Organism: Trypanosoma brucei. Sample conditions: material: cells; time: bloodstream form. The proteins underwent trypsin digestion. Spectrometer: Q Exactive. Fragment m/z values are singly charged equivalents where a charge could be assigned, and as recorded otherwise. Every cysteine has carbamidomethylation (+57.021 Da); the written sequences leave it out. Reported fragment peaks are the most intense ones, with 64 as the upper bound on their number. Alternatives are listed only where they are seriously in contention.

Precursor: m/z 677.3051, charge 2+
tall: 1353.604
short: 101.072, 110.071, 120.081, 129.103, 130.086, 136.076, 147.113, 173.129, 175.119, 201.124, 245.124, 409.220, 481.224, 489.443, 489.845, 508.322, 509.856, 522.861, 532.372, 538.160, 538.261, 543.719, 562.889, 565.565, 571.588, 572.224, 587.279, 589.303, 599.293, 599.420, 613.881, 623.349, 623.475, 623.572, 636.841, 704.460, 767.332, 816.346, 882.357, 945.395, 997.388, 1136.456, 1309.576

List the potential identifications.
TVRDDGGDEFSR
ID confidence: confident

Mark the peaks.
1353.604 [p]; 175.119 [y(1)]; 538.261 [y(4)]; 816.346 [b(8)]; 173.129 [a(2)]; 587.279 [b(5)]; 120.081 [immonium F]; 767.332 [y(7)]; 945.395 [b(9)]; 1136.456 [y(10)-NH3]; 201.124 [b(2)]; 409.220 [y(3)]; 997.388 [y(9)]; 882.357 [y(8)]; 245.124 [y(2)-NH3]

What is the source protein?
Intraflagellar transport protein 80 (Tb10.61.1560, Q388A9), residues 559 to 570.

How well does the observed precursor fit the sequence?
The deviation from the calculated m/z of 677.3051 is 0.0 ppm.

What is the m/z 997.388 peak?
For m/z 997.388, the assignment is y(9): the last 9 residues (DDGGDEFSR), charge 1+.

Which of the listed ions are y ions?
y1, y3, y4, y7, y8 and y9.